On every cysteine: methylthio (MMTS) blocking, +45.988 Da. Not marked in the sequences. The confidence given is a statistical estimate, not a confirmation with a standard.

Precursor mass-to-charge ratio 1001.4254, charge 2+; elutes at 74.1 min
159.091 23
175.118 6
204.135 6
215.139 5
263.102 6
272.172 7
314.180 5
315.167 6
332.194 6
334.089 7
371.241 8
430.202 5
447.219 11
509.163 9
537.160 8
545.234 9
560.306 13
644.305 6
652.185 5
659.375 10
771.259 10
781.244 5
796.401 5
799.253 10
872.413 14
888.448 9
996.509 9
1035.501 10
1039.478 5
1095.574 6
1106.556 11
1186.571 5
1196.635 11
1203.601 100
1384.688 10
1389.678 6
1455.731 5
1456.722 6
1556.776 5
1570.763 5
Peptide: FDSGCGWPAFNDVLDQGK
Estimated confidence: 99%
Elemental formula: C88H124N22O28S2 | Theoretical neutral mass: 2000.8397 Da | Precursor error: -1.7 ppm | Measured neutral mass: 2000.836 Da | Stretches of unproven order: F1-D2, S3-G6, N11-D12, G17-K18
Peak assignments:
* 1203.601 = y11
* 159.091 = imm(W)
* 560.306 = y5
* 447.219 = y4
* 1106.556 = y10
* 799.253 = b7
* 1035.501 = y9
* 771.259 = a7
* 659.375 = y6
* 888.448 = y8
* 545.234 = int PAFND
* 1389.678 = y12
* 204.135 = y2
* 315.167 = y3-NH3
* 332.194 = y3
* 644.305 = int PAFNDV
* 263.102 = b2
* 781.244 = b7-H2O
* 1186.571 = y11-NH3
* 314.180 = y3-H2O

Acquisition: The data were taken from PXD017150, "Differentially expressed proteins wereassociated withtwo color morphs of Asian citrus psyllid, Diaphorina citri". The sample material stems from Diaphorina citri. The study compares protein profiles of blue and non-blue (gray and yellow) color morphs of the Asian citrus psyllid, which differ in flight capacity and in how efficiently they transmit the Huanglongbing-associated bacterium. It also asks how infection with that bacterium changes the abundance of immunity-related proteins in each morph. Digestion: trypsin. The experiment used Q Exactive as its mass spectrometer.